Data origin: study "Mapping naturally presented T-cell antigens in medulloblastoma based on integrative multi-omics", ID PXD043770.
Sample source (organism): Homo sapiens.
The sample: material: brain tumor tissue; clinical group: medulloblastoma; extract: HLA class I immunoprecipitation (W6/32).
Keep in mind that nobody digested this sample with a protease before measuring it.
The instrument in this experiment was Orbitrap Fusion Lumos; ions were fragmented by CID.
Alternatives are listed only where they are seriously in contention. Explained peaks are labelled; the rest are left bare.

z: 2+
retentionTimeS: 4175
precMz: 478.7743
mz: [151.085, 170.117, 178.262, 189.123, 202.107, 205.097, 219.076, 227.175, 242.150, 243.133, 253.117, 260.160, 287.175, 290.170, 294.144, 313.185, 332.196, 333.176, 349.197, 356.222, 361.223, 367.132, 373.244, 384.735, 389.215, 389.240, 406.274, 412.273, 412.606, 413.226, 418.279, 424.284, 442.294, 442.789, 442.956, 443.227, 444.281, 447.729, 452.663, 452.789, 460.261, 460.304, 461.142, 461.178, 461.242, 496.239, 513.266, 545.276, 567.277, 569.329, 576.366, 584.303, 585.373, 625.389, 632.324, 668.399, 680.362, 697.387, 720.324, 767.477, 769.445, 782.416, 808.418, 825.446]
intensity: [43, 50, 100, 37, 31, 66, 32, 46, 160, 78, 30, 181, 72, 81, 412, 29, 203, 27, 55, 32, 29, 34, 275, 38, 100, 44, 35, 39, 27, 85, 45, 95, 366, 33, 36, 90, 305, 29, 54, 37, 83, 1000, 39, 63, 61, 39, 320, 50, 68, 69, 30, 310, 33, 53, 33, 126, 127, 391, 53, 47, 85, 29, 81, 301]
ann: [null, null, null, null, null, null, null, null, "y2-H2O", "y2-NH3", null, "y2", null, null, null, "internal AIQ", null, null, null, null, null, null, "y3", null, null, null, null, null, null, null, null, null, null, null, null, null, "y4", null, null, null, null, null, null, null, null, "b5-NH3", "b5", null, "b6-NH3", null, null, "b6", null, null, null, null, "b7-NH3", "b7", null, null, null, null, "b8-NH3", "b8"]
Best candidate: VADNLAIQL
Estimated confidence: 99%
Also possible: n/a
Backbone bonds with an ion: 4 of 8
Protein: Interleukin enhancer-binding factor 3 (ILF3, Q12906)
Protein positions: 128-136
Organism: Homo sapiens
Probable second peptide in the scan: ILVDQVTGI/2 at m/z 479.28, with y2 189.123, b2 227.175, y3 290.170, y4 389.240, b5 569.329, y6 632.324, b6 668.399, b7 769.445